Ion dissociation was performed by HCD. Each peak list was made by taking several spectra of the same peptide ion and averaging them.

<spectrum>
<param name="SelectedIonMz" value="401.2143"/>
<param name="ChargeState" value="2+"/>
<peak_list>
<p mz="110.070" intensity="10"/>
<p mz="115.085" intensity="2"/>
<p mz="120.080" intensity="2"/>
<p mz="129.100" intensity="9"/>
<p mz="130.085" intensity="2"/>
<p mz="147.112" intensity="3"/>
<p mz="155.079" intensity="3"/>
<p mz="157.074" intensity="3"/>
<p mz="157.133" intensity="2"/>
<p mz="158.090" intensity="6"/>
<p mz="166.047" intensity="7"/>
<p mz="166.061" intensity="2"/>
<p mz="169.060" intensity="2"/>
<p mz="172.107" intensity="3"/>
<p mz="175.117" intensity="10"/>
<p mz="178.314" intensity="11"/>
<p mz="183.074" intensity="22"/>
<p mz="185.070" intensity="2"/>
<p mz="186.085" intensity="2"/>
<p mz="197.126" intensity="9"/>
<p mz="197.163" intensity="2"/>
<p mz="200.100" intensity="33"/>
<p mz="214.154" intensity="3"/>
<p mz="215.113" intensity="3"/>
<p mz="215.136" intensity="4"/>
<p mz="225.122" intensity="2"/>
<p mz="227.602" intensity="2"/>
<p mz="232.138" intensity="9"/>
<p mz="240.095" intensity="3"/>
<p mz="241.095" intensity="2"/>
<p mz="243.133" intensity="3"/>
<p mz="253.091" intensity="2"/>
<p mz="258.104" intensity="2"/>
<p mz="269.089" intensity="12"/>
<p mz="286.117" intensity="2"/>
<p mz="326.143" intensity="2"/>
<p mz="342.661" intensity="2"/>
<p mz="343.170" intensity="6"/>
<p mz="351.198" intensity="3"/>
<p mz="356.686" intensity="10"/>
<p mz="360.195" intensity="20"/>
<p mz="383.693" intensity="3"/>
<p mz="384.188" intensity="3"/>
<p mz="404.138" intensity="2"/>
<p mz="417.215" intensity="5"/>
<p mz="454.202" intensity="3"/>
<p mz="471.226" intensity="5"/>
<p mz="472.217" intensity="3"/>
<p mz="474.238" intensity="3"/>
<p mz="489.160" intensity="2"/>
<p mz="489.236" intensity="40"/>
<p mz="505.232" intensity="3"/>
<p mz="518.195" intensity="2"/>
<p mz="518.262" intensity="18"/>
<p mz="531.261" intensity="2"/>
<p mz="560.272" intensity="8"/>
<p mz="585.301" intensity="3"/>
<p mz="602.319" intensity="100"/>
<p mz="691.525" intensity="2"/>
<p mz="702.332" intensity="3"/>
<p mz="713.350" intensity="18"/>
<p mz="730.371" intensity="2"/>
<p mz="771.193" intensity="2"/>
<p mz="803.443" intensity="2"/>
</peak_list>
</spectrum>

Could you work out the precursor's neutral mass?
Take the m/z, subtract 1.00728, multiply what remains by 2, and you get 800.414 Da.

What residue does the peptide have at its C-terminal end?
Arginine (R).

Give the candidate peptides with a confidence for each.
AQLEQGR - 0.99

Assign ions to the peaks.
175.12 [y1], 232.14 [y2], 360.20 [y3], 489.24 [y4], 602.32 [y5], 730.37 [y6], 200.10 [b2], 158.09 [y1-NH3], 215.11 [y2-NH3], 343.17 [y3-NH3], 471.23 [y4-H2O], 713.35 [y6-NH3], 356.69 [y6-H2O 2+], 183.07 [b2-NH3], 172.11 [a2], 186.09 [int(QG)], 215.14 [int(LE-CO)], 225.12 [int(LE-H2O)], 240.10 [int(EQ-H2O)], 243.13 [int(LE)], 258.10 [int(EQ)]